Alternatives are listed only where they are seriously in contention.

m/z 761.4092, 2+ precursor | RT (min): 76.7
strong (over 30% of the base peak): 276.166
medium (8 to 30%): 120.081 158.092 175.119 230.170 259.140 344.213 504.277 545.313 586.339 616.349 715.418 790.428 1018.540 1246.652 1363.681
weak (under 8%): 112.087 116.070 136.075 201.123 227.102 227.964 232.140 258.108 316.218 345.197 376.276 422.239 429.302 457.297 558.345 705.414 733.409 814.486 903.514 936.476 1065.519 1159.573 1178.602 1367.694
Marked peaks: 175.12 y1 +R, 276.17 y2 +T, 504.28 y4 +LD, 936.48 y8, 1065.52 y9 +E, 1178.60 y10 +L, 344.21 b1 +(+229.16)-N, 457.30 b2 +L, 586.34 b3 +E, 733.41 b4 +F, 790.43 b5 +G, 903.51 b6 +I, 1018.54 b7 +D, 1246.65 b9 +LD, 158.09 y1-NH3, 259.14 y2-NH3, 316.22 a1, 429.30 a2, 558.35 a3, 705.41 a4, 112.09 immonium R-NH3, 120.08 immonium F, 230.17 cleaved tag
First choice: (+229.16)-NLEFGIDLDTR (confidence 99%)
PTMs: a TMT 6/10/11-plex tag on the N-terminus
Molecular formula: C64[13C]4H109N16[15N]O22
Precursor mass error: +0.1 ppm
Matched intensity: 73%

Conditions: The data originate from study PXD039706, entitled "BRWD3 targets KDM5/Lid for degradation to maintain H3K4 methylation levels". Source organism: Drosophila melanogaster. Sample conditions: material: embryos; time: 18-24 h after egg laying; extract: anti-HA immunoprecipitation; mixed conditions: BRWD3-HA IP and Oregon-R control IP, 3 replicates each. Cleaved with trypsin. Measured on Orbitrap Fusion (HCD).